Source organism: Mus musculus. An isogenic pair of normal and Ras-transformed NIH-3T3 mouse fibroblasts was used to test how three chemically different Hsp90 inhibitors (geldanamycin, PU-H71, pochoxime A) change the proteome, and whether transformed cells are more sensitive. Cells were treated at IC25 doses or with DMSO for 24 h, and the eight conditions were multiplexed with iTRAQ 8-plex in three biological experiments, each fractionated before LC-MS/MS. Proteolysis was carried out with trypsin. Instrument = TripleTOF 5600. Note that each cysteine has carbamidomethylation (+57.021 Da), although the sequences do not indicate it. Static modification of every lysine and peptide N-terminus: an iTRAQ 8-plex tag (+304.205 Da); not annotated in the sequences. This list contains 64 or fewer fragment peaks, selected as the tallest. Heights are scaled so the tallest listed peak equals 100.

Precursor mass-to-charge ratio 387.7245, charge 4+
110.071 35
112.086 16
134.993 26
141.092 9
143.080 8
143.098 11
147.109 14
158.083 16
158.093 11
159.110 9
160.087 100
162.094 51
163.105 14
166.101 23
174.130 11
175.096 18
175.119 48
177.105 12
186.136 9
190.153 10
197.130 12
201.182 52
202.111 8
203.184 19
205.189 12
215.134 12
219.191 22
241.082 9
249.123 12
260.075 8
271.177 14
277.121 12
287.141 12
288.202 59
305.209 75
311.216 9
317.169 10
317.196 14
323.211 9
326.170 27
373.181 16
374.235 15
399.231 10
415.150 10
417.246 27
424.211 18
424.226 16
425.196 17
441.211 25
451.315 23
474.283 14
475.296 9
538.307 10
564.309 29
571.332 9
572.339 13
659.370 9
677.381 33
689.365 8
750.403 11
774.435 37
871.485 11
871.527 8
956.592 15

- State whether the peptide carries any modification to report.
  The answer is no.

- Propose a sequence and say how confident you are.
  SERPPIFEIR
Probability: 0.99

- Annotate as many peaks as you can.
  immonium R-17: 112.086
y1-17: 158.093
y1: 175.119
y2-17: 271.177
y2: 288.202
cleaved tag: 305.209
y3-18: 399.231
y3: 417.246
y4: 564.309
b3-18: 659.370
b3: 677.381
b4: 774.435
b5: 871.485

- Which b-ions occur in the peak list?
  b3, b4 and b5.

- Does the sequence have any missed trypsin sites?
  Missed sites: 0.

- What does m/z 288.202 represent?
  m/z 288.202 = y2; the last 2 residues (IR), charge 1+.

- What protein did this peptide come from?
  Prolow-density lipoprotein receptor-related protein 1 (Lrp1, Q91ZX7), residues 785 to 794.